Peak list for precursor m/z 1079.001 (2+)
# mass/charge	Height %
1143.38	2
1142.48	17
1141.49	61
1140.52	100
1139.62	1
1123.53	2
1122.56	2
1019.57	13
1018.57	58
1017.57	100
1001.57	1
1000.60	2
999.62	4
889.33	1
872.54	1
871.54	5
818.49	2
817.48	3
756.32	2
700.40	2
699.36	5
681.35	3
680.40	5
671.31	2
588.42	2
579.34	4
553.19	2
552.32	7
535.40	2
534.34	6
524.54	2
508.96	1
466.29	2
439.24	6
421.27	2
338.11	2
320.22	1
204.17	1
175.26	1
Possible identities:
1) KDAQQTTLMNMEIADYER (prob. 0.60)
2) other (prob. 0.40)
Precursor neutral mass: 2155.987 Da
Peak assignments: y(9) = 1140.52 | b(9) = 1017.57 | y(9) 13C = 1141.49 | b(9) 13C = 1018.57 | b(9)-H2O = 999.62

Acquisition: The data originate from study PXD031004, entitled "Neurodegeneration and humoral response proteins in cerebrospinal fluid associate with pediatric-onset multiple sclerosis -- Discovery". In terms of species, the sample is from Homo sapiens. Sample conditions: material: cerebrospinal fluid; time: first demyelinating attack. Digestion protease: trypsin. MS/MS acquired on Orbitrap Fusion. Expect fragment mass errors of up to 0.5 m/z.